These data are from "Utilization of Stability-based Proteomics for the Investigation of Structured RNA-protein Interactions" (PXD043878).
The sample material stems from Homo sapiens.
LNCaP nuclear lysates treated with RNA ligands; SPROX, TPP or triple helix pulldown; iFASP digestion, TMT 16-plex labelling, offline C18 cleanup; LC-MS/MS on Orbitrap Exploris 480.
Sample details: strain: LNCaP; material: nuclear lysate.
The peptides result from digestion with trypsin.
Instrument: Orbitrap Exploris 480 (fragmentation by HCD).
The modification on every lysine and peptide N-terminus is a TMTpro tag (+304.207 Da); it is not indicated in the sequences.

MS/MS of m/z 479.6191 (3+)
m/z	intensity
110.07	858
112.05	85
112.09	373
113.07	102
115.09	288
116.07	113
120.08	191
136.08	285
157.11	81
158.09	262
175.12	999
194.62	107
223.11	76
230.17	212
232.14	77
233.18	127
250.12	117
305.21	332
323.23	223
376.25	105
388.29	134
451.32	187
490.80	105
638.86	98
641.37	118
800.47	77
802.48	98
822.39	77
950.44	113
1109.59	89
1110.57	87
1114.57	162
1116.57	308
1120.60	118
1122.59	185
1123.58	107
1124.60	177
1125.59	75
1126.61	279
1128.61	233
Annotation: 175.12 (y1 +R) | 490.80 (b4++) | 157.11 (y1-H2O) | 158.09 (y1-NH3) | 112.09 (Imm-R-NH3) | 305.21 (whole tag)
Peptide call: EGKGPNAR
Reliability: probable
Could also be: none
Mods: only the fixed ones
Chemical formula: C49[13C]14H107N15[15N]4O18
Theoretical neutral mass: 1435.8393 Da
Intensity explained: 27%
Bonds covered: 2 of 7
From protein: Chromodomain-helicase-DNA-binding protein 4 (CHD4, Q14839)
Residues: 264-271
Organism: Homo sapiens
Precursor neutral mass: 1435.835 Da
Stretches of unproven order: E1-G4, P5-A7